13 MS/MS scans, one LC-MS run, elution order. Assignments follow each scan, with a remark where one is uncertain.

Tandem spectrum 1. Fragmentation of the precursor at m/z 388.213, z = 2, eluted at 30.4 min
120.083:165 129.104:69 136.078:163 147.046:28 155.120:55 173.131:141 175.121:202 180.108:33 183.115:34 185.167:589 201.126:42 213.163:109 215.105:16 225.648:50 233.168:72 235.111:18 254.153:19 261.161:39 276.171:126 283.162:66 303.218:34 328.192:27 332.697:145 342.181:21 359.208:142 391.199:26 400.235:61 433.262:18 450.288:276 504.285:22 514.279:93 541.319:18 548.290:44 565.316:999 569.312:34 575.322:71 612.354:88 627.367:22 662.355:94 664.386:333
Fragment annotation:
ion	m/z
immonium Y	136.078
y1	175.121
b2	235.111
y3-NH3	342.181
y3	359.208
y5	541.319
y6	612.354
Call: YAS[-18.0106]LPSR
Confidence in the match: 40%

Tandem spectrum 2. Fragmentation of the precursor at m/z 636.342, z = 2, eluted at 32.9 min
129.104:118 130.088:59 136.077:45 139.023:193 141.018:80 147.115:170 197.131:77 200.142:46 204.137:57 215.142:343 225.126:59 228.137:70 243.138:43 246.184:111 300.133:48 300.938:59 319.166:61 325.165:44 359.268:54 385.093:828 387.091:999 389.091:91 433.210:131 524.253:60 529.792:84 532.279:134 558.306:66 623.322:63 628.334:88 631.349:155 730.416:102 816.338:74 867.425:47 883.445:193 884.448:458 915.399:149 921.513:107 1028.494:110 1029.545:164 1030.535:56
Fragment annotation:
ion	m/z
y1-H2O	129.104
y1-NH3	130.088
y1	147.115
y2	204.137
a2	215.142
b2-H2O	225.126
internal-IGG	228.137
b2	243.138
internal-GGGQ	300.133
y3	319.166
y4	433.210
b6-H2O	524.253
y5	532.279
b7-H2O	623.322
y6	631.349
y7	730.416
y11	1029.545
Call: EIGGGQVVVNN[+0.9840]GK
Confidence in the match: 98%

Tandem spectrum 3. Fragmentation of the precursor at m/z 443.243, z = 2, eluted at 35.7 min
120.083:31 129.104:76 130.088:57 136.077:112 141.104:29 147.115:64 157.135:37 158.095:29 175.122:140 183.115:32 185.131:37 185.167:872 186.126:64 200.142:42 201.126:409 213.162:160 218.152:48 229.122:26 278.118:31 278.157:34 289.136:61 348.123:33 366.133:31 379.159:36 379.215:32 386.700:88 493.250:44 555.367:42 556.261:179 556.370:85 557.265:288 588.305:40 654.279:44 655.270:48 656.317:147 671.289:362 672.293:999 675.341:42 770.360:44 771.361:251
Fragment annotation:
ion	m/z
y1-NH3	130.088
y1	147.115
y2-NH3	201.126
y2	218.152
y8++	386.700
y7	675.341
Call: LPGIDGN[+0.9840]AK
Confidence in the match: 50%

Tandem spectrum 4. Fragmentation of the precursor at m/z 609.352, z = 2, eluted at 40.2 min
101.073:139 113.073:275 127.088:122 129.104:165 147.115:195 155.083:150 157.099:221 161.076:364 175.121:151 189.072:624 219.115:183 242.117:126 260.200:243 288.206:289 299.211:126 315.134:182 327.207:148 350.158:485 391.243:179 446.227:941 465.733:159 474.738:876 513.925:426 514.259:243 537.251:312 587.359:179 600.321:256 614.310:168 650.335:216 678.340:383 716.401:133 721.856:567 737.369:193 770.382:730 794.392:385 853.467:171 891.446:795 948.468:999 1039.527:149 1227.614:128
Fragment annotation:
ion	m/z
y1	175.121
y2	288.206
b5	600.321
Call: TVQRDISEIR picked at isotope +1
Confidence in the match: 30%
Other possibilities: REKSAVESALK [5%]

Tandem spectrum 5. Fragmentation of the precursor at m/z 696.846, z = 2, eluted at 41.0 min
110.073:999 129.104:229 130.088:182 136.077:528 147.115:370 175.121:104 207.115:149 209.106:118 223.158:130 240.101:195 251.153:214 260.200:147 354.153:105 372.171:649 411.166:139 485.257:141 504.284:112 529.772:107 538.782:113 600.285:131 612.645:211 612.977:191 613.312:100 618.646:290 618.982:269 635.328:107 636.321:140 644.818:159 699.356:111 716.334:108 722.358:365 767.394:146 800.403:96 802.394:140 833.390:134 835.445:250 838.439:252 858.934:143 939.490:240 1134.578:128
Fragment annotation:
ion	m/z
y1	175.121
b2-H2O	240.101
b4-H2O	411.166
y4	504.284
y5	635.328
y6	722.358
y7	835.445
y10	1134.578
Call: EQNGQLSMTLDR picked at isotope +1
Confidence in the match: 99%

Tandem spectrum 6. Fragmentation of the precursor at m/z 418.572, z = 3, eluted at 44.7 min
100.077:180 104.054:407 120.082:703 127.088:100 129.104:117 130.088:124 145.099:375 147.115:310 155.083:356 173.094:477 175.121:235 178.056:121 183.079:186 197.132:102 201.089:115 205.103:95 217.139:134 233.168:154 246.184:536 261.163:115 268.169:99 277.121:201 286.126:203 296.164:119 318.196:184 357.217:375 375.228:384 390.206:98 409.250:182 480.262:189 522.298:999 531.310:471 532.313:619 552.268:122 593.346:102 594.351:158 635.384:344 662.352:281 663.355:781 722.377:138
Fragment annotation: no assignments
Call: unassigned

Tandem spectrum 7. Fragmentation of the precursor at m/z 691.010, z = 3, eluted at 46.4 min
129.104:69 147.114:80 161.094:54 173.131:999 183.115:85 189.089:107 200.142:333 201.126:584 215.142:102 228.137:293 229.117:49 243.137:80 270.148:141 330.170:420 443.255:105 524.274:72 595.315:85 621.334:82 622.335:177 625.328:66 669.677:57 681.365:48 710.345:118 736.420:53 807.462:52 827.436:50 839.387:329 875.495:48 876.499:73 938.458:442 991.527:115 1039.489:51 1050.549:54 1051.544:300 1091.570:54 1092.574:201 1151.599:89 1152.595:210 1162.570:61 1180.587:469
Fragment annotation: no assignments
Call: unknown

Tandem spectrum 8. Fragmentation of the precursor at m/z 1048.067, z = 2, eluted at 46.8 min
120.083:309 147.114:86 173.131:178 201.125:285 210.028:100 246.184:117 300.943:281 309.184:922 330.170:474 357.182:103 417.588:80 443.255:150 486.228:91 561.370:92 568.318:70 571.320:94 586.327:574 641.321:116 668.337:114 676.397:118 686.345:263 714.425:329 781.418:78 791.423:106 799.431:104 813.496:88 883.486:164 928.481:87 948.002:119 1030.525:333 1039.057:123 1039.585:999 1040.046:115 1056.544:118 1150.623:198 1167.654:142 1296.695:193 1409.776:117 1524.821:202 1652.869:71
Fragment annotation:
ion	m/z
y1	147.114
a2	173.131
b2	201.125
y2	246.184
b3	330.170
internal-LQD	357.182
b4	443.255
internal-ELQD	486.228
y5-H2O	568.318
b5	571.320
y5	586.327
b6-H2O	668.337
b6	686.345
y6	714.425
b7-H2O	781.418
b7	799.431
y7	813.496
y15++	883.486
b8	928.481
y16++	948.002
prec-H2O++	1039.057
y9	1039.585
b9	1056.544
y10-NH3	1150.623
y10	1167.654
y11	1296.695
y12	1409.776
y13	1524.821
y14	1652.869
Call: SLELQDLQ[+0.9840]QPEVKPNEVK
Confidence in the match: 99%

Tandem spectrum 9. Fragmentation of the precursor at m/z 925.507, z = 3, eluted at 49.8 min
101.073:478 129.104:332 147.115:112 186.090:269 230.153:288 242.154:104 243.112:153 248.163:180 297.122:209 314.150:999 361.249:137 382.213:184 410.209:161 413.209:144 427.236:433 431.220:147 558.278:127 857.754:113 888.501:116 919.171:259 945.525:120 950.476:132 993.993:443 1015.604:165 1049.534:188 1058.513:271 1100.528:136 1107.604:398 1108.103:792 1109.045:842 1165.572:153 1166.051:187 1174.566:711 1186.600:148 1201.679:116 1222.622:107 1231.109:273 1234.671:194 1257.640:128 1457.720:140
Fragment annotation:
ion	m/z
b4-H2O	413.209
b4	431.220
y18-NH3++	993.993
y10	1015.604
y20++	1107.604
y20++ iso1	1108.103
y11	1201.679
Call: ESLTKPIDGNKPYQWGGLQTITVAR picked at isotope +2
Confidence in the match: 60%

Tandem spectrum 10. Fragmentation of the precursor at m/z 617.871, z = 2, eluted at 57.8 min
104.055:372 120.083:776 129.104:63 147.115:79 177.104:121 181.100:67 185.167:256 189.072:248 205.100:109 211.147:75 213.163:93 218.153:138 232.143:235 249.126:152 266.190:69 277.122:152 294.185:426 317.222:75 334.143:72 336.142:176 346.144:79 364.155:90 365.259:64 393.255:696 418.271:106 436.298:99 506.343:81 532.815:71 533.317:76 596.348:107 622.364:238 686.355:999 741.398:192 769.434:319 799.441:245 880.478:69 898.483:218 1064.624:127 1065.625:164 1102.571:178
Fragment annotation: no assignments
Call: unknown

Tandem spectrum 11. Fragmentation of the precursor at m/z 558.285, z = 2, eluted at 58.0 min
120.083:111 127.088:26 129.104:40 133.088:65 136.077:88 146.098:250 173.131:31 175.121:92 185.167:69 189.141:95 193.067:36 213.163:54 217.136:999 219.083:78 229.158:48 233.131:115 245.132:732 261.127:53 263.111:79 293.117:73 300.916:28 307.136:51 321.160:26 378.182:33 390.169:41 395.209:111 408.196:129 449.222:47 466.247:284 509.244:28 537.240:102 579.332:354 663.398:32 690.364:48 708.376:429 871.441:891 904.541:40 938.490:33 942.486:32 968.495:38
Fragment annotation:
ion	m/z
immonium F	120.083
immonium Y	136.077
a1	146.098
y1	175.121
a2	217.136
b2	245.132
internal-YE	293.117
y2-NH3	321.160
y3-NH3	378.182
y3	395.209
b3	408.196
y4-NH3	449.222
y4	466.247
a4	509.244
b4	537.240
y5	579.332
y6-H2O	690.364
y6	708.376
y7	871.441
y8	942.486
Call: [+26.0157]-FAYEIAGYR
Confidence in the match: 85%

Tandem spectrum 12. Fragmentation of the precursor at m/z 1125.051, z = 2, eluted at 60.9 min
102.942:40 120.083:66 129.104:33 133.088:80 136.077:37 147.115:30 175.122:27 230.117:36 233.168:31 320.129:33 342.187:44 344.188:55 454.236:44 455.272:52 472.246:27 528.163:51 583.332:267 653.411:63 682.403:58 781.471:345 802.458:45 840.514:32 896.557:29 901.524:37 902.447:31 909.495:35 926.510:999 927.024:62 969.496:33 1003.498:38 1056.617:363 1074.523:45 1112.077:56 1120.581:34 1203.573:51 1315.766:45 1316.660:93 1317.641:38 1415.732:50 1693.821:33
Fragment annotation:
ion	m/z
immonium F	120.083
y1-H2O	129.104
immonium Y	136.077
y1	147.115
y8	902.447
y9	1003.498
y10	1074.523
y11	1203.573
y12	1316.660
y13	1415.732
y15	1693.821
Call: VANDGVDYVLEATGFYTSAEK
Confidence in the match: 90%

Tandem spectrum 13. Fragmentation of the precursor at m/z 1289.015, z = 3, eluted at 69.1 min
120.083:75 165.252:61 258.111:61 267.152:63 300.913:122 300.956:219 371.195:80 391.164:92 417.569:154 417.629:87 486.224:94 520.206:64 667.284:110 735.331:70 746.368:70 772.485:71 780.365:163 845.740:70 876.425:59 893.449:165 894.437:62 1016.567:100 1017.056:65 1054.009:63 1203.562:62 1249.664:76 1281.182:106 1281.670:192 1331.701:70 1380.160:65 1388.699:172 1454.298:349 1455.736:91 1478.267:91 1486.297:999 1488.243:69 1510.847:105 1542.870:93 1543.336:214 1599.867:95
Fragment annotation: no assignments
Call: no peptide assigned

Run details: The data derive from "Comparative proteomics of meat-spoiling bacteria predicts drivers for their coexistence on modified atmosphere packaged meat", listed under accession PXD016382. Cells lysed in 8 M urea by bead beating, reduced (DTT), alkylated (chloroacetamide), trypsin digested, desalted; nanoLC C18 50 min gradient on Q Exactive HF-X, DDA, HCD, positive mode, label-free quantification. Sample details: material: bacterial cells; medium: meat simulation medium; time: exponential growth phase. Enzyme: trypsin. Acquisition: HCD on Q Exactive HF-X.